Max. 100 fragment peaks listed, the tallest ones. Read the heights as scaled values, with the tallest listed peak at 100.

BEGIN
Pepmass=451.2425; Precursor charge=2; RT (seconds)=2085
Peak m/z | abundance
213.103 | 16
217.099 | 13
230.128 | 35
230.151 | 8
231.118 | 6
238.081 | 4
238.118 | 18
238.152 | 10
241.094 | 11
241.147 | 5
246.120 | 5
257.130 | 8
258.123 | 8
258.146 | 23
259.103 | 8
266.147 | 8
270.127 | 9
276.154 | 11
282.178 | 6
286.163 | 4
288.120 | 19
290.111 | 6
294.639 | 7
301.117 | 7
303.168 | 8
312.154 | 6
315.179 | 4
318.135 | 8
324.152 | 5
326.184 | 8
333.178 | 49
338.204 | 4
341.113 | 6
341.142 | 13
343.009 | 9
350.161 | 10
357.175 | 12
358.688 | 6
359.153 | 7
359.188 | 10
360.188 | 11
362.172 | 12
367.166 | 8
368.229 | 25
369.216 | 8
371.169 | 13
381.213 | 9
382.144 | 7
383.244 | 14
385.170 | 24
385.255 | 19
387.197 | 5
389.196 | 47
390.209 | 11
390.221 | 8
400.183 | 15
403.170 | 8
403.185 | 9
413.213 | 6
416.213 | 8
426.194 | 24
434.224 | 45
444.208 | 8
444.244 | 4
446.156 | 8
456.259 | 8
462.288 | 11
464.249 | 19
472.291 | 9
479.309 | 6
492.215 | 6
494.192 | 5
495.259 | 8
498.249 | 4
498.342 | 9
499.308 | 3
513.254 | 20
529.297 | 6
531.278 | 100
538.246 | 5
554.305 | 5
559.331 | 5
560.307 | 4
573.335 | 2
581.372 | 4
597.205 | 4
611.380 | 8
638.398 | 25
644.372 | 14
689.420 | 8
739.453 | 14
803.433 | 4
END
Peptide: WALPTGEK 0.98
Precursor error: -0.1 ppm
Matched intensity: 32%
Neutral mass: 900.470 Da
Assignments: [(230.128, "a2"), (258.123, "b2"), (258.146, "y2-H2O"), (266.147, "y5++"), (276.154, "y2"), (288.120, "int TGE"), (333.178, "y3"), (369.216, "int LPTG"), (385.170, "int PTGE"), (416.213, "y4-H2O"), (434.224, "y4"), (531.278, "y5"), (644.372, "y6")]

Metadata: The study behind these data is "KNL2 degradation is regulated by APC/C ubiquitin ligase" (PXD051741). Species sampled: Arabidopsis thaliana. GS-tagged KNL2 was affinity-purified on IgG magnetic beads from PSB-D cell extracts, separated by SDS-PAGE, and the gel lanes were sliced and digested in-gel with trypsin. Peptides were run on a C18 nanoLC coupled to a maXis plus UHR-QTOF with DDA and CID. Sample conditions: extract: IgG bead affinity purification, in-gel tryptic digest. Protein digestion was performed with trypsin. Tandem mass spectra were obtained on maXis.